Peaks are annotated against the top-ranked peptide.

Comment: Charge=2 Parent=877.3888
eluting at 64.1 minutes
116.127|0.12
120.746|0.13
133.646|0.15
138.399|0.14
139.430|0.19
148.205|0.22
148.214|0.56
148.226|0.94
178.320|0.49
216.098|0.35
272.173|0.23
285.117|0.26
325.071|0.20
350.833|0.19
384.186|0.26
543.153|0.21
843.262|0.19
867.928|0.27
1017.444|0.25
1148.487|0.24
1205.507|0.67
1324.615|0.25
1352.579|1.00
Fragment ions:
272.17 → y2
1017.44 → y8
1148.49 → y9
1205.51 → y10
1352.58 → y11
216.10 → b2
285.12 → b3-H2O
384.19 → b4-H2O
Matches: {"NTSVFGMGDSHYWPR": "fairly confident"}
Elemental formula: C78H108N22O23S | Theoretical neutral mass: 1752.7678 Da | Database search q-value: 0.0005 | Precursor neutral mass: 1752.763 Da | Termini: one end was not made by the enzyme | Residues whose order the peaks leave open: N1-T2, S3-V4, G8-W13, P14-R15

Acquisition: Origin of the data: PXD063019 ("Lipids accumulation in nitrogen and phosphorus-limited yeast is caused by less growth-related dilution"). Species in the dataset: Yarrowia lipolytica and Rhodotorula toruloides. Conditions of this sample: strain: IFO0880; material: cells; method: label-free data-dependent acquisition, Orbitrap Fusion Lumos. Digestion was done with trypsin. Fragmentation | HCD.